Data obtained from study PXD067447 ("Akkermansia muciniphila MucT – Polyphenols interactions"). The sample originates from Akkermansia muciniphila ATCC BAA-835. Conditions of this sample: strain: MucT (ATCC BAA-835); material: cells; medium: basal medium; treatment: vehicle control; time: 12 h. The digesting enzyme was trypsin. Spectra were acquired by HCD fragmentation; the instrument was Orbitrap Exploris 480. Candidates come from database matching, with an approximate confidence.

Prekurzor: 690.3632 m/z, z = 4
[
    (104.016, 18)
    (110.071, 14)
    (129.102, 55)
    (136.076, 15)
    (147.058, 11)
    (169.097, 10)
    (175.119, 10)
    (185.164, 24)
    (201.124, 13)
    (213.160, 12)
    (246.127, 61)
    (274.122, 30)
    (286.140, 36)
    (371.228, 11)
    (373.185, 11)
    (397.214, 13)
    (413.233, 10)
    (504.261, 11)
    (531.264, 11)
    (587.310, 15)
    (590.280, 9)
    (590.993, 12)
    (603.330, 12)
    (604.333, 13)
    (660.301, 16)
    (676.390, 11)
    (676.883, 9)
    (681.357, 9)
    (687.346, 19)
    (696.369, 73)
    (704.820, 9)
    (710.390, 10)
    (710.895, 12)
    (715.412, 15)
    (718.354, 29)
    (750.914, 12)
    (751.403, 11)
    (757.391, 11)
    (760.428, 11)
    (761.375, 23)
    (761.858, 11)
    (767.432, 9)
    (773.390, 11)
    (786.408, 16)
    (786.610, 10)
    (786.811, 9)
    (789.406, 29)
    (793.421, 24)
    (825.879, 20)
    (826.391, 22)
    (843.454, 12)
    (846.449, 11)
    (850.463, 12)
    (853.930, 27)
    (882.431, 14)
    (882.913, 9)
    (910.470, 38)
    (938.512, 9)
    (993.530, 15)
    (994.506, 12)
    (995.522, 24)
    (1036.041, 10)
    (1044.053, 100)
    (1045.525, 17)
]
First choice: C(pam)VVADIPGIIEGAHNNRGLGHEFLR 40%
Neutral mass: 2757.424 Da
Fragment matches:
[
    (104.016, 18) [?]
    (110.071, 14) [H immonium]
    (129.102, 55) [?]
    (136.076, 15) [?]
    (147.058, 11) [a1]
    (169.097, 10) [?]
    (175.119, 10) [y1]
    (185.164, 24) [?]
    (201.124, 13) [?]
    (213.160, 12) [?]
    (246.127, 61) [a2]
    (274.122, 30) [b2]
    (286.140, 36) [internal VAD]
    (371.228, 11) [?]
    (373.185, 11) [?]
    (397.214, 13) [?]
    (413.233, 10) [?]
    (504.261, 11) [?]
    (531.264, 11) [?]
    (587.310, 15) [?]
    (590.280, 9) [?]
    (590.993, 12) [?]
    (603.330, 12) [?]
    (604.333, 13) [?]
    (660.301, 16) [?]
    (676.390, 11) [?]
    (676.883, 9) [?]
    (681.357, 9) [?]
    (687.346, 19) [?]
    (696.369, 73) [y19+++]
    (704.820, 9) [?]
    (710.390, 10) [?]
    (710.895, 12) [?]
    (715.412, 15) [?]
    (718.354, 29) [?]
    (750.914, 12) [?]
    (751.403, 11) [?]
    (757.391, 11) [?]
    (760.428, 11) [?]
    (761.375, 23) [?]
    (761.858, 11) [?]
    (767.432, 9) [?]
    (773.390, 11) [?]
    (786.408, 16) [?]
    (786.610, 10) [?]
    (786.811, 9) [?]
    (789.406, 29) [y14++]
    (793.421, 24) [?]
    (825.879, 20) [?]
    (826.391, 22) [?]
    (843.454, 12) [?]
    (846.449, 11) [?]
    (850.463, 12) [?]
    (853.930, 27) [y15++]
    (882.431, 14) [?]
    (882.913, 9) [?]
    (910.470, 38) [y16++]
    (938.512, 9) [?]
    (993.530, 15) [?]
    (994.506, 12) [?]
    (995.522, 24) [y18++]
    (1036.041, 10) [?]
    (1044.053, 100) [y19++]
    (1045.525, 17) [?]
]